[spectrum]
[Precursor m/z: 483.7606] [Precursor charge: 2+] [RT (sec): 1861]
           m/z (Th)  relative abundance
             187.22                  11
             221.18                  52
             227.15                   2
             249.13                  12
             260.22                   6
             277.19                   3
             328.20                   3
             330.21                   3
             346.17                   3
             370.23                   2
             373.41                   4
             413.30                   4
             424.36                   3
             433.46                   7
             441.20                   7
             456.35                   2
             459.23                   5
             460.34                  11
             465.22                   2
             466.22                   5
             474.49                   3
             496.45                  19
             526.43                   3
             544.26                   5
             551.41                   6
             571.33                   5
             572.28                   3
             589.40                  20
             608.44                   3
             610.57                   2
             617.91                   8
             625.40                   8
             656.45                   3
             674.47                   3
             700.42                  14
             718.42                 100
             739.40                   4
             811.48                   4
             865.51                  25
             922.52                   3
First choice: TFEESLLK (0.99)
Modifications: none | Formula: C44H71N9O15 | Precursor mass error: -0.3 ppm | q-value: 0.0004 | Order not shown by the fragments: L7-K8
Fragment assignments: a2 = 221.18; b2 = 249.13; y2 = 260.22; y3 = 373.41; y7(2+) = 433.46; y4 = 460.34; y5-H2O = 571.33; y5 = 589.40; y6-H2O = 700.42; y6 = 718.42; y7 = 865.51

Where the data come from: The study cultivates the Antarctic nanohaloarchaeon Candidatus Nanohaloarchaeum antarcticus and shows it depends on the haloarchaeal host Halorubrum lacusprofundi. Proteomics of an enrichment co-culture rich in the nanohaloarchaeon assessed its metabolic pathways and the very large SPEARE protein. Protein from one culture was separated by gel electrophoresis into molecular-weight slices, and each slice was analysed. Experimental condition: run type: fraction series; organism: Candidatus Nanohaloarchaeum antarcticus with Halorubrum lacusprofundi (enrichment co-culture); material: cells (whole cell protein extract); extract: SDS-PAGE gel slice, in-gel trypsin digest; fraction: gel slice 95-175 kDa. The proteins underwent trypsin digestion. Data acquired on Orbitrap Fusion Lumos. MS2 resolution: low (0.5 m/z tolerance).